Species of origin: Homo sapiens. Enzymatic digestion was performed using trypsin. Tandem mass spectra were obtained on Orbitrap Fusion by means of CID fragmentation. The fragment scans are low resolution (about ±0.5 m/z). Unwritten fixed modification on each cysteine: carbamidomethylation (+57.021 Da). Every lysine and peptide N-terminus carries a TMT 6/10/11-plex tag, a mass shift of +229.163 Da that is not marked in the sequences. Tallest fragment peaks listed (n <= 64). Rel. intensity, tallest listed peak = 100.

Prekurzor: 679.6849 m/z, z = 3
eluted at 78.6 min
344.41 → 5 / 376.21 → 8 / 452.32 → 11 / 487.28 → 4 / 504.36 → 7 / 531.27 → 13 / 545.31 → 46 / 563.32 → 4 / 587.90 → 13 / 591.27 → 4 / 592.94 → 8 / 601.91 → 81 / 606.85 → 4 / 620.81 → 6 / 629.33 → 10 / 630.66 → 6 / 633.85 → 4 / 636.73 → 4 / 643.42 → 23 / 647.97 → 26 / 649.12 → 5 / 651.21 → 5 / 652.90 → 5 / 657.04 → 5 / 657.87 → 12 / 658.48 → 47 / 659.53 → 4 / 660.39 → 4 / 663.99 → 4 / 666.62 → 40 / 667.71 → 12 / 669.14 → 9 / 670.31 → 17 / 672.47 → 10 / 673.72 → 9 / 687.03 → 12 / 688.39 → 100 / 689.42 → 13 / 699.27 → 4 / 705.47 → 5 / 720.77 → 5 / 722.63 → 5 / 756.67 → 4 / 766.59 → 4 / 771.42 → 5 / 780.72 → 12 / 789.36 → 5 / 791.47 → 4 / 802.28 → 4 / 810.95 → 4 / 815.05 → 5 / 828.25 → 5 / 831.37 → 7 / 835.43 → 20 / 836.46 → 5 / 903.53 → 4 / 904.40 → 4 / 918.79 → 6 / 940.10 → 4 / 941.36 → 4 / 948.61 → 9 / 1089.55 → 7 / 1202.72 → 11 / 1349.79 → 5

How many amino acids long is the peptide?
12 residues.

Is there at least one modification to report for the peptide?
Yes, this peptide has oxidation on M8.

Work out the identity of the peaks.
y1 376.21; b5^2+ 452.32; y2-NH3 487.28; y2 504.36; b6^2+ 545.31; y3 591.27; b7-H2O^2+ 592.94; b7^2+ 601.91; b3 629.33; y4-H2O 670.31; parent-H2O^3+ 673.72; y4 688.39; y4 isotope 689.42; b4-H2O 771.42; b4 789.36; b11^2+ 831.37; y5 835.43; y5 isotope 836.46; b5 903.53; y6 948.61; b6 1089.55; b7 1202.72

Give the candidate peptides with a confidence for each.
1) VYHCNWLM(ox)PSQK (confidence 0.99)

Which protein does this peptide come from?
Inositol 1,4,5-trisphosphate-gated calcium channel ITPR1 (ITPR1, Q14643), residues 1528 to 1539.